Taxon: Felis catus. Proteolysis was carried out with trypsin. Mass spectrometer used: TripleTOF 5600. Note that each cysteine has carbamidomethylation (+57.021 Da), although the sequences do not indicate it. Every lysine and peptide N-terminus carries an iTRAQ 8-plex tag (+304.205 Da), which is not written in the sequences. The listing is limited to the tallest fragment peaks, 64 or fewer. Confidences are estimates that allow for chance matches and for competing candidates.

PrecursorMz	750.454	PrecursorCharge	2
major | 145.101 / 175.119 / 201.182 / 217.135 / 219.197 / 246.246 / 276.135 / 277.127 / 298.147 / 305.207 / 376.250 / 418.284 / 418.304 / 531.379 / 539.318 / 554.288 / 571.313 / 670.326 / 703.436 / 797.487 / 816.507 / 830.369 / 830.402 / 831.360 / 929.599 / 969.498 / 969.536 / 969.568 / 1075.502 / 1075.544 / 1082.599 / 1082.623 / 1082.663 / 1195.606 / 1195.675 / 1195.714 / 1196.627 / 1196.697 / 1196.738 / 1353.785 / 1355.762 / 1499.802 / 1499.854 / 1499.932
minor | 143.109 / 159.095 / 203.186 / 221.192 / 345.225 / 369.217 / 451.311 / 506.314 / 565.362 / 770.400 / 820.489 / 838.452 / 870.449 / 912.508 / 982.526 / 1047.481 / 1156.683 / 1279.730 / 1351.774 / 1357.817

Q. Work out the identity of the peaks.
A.
175.119 y1
345.225 y3
571.313 y5
797.487 y7
912.508 y8
969.536 y9
1082.623 y10
418.304 b1
531.379 b2
703.436 b4
816.507 b5
929.599 b6
554.288 y5-NH3

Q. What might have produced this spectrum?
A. {"LLGDLLPEAVR": "confident"}

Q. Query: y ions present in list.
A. y1, y3, y5, y7, y8, y9 and y10.